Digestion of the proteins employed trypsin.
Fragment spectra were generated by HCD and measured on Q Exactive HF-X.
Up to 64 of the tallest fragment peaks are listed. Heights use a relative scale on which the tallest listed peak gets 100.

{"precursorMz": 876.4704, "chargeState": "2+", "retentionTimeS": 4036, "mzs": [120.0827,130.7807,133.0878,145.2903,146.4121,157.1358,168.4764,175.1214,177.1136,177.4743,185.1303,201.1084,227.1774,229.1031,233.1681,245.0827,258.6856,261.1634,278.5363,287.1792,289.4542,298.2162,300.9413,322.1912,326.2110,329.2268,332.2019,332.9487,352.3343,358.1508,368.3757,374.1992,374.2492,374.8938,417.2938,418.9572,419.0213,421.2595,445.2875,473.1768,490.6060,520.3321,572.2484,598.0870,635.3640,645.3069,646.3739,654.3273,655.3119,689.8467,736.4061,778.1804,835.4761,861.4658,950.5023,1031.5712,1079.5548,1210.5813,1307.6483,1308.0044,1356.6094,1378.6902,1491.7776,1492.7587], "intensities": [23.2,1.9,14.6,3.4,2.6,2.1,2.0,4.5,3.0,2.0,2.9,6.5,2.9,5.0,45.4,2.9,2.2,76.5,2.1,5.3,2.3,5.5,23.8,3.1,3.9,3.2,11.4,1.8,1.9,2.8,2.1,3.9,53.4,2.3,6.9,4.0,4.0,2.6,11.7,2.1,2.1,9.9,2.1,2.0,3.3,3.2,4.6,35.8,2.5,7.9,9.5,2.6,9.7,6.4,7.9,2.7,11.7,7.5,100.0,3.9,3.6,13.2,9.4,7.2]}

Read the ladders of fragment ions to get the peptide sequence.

For the precursor at m/z 876.4704 in charge state 2+, the neutral mass is 1750.926 Da.

y series read C-terminus first; origin at water plus a proton (19.018):
y1 175.1214: +156.1036 = R
y2 322.1912: +147.0698 = F
y3 421.2595: +99.0683 = V
y4 520.3321: +99.0726 = V
y5 635.3640: +115.0319 = D
y6 736.4061: +101.0421 = T
y7 835.4761: +99.0700 = V
y8 950.5023: +115.0262 = D
y9 1079.5548: +129.0525 = E
y10 1210.5813: +131.0265 = M
y11 1307.6483: +97.0670 = P
y12 1378.6902: +71.0419 = A
y13 1491.7776: +113.0874 = L/I
Final y -> MH+: 260.16 = tentatively F + L/I, order unknown

b ladder from the N-terminus, baseline proton = 1.007:
b2 261.1634: +260.1561 = tentatively F + L/I, order unknown
b3 374.2492: +113.0858 = L/I
b4 445.2875: +71.0383 = A

From these steps alone: <260.1561>LAPMEDVTDVVFR. Mass does not tell L from I, so L stands for either.

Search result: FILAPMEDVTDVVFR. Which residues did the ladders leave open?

260.1561 Da is FI, whose residues add up to 260.152.
Whole peptide: calculated 1750.896 Da, measured 1750.926.

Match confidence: 0.99
Peak identities: 1307.65 -> y11, 261.16 -> b2, 374.25 -> b3, 233.17 -> a2, 654.33 -> y11^2, 120.08 -> immonium F, 1378.69 -> y12, 445.29 -> b4, 1079.55 -> y9, 520.33 -> y4, 835.48 -> y7, 736.41 -> y6, 1491.78 -> y13, 689.85 -> y12^2, 950.50 -> y8, 1210.58 -> y10, 417.29 -> a4, 201.11 -> int. PM-CO, 298.22 -> int. ILA, 229.10 -> int. PM, 175.12 -> y1, 635.36 -> y5, 322.19 -> y2, 185.13 -> int. LA, 227.18 -> int. IL, 358.15 -> int. PME, 421.26 -> y3, 157.14 -> int. LA-CO, 473.18 -> int. PMED, 572.25 -> int. PMEDV